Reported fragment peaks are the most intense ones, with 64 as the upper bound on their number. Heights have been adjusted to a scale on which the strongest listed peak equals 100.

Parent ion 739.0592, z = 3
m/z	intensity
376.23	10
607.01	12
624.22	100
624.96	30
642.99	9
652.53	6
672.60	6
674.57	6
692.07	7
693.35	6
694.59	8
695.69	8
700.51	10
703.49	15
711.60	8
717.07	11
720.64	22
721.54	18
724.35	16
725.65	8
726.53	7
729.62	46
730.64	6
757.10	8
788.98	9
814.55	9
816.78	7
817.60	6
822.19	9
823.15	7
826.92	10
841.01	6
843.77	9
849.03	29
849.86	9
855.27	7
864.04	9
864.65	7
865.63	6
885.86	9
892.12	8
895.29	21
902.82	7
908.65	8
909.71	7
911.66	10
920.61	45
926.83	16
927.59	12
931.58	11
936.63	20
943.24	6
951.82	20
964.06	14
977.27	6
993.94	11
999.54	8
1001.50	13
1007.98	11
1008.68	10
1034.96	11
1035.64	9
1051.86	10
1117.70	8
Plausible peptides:
1. DIMTRPVITADADLDVLSAAK, 99%
Mods: none; Formula: C95H163N25O33S; Error: -0.4 ppm; Intensity explained: 21%; Measured neutral mass: 2214.156 Da; Order not shown by the fragments: D1-A10, D11-A12
Explained peaks:
376.23  y4
703.49  y7
931.58  y9
1117.70  y11
642.99  b12++
700.51  b13++
757.10  b14++
814.55  b15++
864.04  b16++
920.61  b17++
964.06  b18++
1034.96  b20++
908.65  b8-H2O
911.66  b17-H2O++

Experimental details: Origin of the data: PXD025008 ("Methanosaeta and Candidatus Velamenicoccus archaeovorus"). Recorded for this sample: run type: fraction series; organism: Methanosaeta and Candidatus Velamenicoccus archaeovorus (enrichment culture); material: cells; medium: methanogenic medium with limonene as carbon source; fraction: gel slice 10. Digestion enzyme: trypsin. Mass spectrometer: LTQ Orbitrap Velos. Fragmentation method: CID. The fragment scans are low resolution (about ±0.5 m/z).